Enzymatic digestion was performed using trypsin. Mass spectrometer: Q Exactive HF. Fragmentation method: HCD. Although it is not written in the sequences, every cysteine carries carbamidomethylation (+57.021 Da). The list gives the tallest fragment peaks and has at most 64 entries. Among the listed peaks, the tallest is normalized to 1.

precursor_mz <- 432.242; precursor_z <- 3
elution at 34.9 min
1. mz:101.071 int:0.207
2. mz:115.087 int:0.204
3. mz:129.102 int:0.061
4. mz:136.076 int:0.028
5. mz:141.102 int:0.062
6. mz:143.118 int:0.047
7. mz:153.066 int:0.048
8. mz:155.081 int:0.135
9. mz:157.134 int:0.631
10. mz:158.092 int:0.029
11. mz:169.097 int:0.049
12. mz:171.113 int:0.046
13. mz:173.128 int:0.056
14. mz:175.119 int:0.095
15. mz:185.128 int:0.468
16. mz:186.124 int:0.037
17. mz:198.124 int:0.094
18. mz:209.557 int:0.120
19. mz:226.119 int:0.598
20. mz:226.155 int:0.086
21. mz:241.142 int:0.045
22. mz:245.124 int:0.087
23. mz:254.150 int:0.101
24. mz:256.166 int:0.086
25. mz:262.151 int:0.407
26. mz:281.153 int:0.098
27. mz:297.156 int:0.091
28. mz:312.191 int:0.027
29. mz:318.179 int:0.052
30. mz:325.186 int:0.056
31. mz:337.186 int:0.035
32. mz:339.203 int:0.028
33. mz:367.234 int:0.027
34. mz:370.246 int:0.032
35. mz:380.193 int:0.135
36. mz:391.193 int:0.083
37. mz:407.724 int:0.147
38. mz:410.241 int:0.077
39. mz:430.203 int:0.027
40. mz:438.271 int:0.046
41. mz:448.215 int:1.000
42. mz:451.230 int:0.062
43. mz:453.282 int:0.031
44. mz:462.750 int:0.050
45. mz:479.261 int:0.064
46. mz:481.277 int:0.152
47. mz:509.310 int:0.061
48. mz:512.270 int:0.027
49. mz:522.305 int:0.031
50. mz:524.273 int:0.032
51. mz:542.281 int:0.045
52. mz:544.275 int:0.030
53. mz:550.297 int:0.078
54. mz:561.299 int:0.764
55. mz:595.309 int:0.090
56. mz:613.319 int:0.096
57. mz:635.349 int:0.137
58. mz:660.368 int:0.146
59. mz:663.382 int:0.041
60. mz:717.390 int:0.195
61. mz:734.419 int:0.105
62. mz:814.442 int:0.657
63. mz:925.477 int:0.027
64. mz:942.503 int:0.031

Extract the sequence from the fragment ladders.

For the precursor at m/z 432.242 in charge state 3+, the neutral mass is 1293.704 Da.

From a start of water plus a proton (19.018), the y ions read from the C-terminal end:
y1 175.119: +156.101 = R
y2 262.151: +87.032 = S
y3 391.193: +129.042 = E
y4 448.215: +57.022 = G
y5 561.299: +113.084 = L/I
y6 660.368: +99.069 = V
y7 717.390: +57.022 = G
y8 814.442: +97.052 = P
y9 942.503: +128.061 = Q
Going from the last y ion to the whole peptide (MH+): 352.21 = unidentified residues

Here is the b series, read from the N-terminus and starting from a proton (1.007):
b2 185.128: +184.121 = a gap consistent with A + L/I
b3 256.166: +71.038 = A
b5 481.277: +225.111 = a gap consistent with P + Q
b7 635.349: +154.072 = a gap consistent with G + P
b8 734.419: +99.070 = V

b 256.166 plus y 942.503 differs from the neutral mass plus two protons by 97.05 = P

What the steps support is {184.121}APQPGVLGESR; they leave the rest open. L stands for leucine or isoleucine, which have the same mass.

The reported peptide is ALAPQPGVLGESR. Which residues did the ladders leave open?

Gap 184.121 -> AL (184.121)
The peptide's calculated mass is 1293.704 Da.

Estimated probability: 0.99
Ions assigned: {"448.215": "y4", "561.299": "y5", "814.442": "y8", "157.134": "a2", "226.119": "int(PQ)", "185.128": "b2", "262.151": "y2", "101.071": "immonium Q", "717.390": "y7", "481.277": "b5", "407.724": "y8²⁺", "660.368": "y6", "635.349": "b7", "155.081": "int(PG)", "380.193": "int(PQPG)", "734.419": "b8", "254.150": "int(PGV)", "281.153": "y5²⁺", "175.119": "y1", "198.124": "int(PQ-CO)", "297.156": "int(APQ)", "245.124": "y2-NH3", "256.166": "b3", "391.193": "y3", "410.241": "int(LAPQ)", "479.261": "int(PQPGV)", "141.102": "int(AP-CO)", "462.750": "y9-H2O²⁺", "169.097": "int(AP)", "143.118": "int(LG-CO)", "171.113": "int(LG)", "453.282": "a5", "942.503": "y9", "544.275": "y5-NH3", "158.092": "y1-NH3", "925.477": "y9-NH3", "430.203": "y4-H2O", "367.234": "int(PGVL)"}